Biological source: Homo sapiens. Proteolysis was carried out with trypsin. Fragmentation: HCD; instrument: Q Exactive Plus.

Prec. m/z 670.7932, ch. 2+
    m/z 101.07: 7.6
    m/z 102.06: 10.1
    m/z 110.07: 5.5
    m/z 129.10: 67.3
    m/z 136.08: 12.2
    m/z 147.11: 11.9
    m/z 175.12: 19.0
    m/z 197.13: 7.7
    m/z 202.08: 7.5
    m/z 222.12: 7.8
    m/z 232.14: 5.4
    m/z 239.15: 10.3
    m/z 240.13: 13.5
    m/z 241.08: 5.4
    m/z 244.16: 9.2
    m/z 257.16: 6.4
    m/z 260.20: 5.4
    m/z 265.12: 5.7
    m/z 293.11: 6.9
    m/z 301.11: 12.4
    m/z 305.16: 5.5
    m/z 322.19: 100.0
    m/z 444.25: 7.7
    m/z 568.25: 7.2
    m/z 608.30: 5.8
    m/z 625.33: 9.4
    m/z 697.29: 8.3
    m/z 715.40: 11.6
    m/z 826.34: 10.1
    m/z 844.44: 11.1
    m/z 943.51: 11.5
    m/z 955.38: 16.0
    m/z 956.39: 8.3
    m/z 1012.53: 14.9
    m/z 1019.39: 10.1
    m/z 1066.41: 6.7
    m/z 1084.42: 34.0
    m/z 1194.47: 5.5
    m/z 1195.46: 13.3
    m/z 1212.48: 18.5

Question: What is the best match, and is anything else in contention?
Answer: KQEEEEMDFR
Est. probability: 0.99

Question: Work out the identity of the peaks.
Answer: 175.12 y1; 322.19 y2; 568.25 y4; 697.29 y5; 826.34 y6; 955.38 y7; 1084.42 y8; 1212.48 y9; 257.16 b2; 1019.39 b8; 305.16 y2-17; 1066.41 y8-18; 1194.47 y9-18; 1195.46 y9-17; 239.15 b2-18; 240.13 b2-17; 101.07 immonium Q; 102.06 immonium E

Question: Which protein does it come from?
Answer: RAC-alpha serine/threonine-protein kinase (AKT1, P31749), residues 112 to 121.

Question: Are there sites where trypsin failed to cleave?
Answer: Yes: after K1 (1 in all).

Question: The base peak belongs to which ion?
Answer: Assignment for m/z 322.19: y2, i.e. the last 2 residues (FR), charge 1+.

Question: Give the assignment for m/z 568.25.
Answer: That peak, m/z 568.25, is y4: the last 4 residues (MDFR), charge 1+.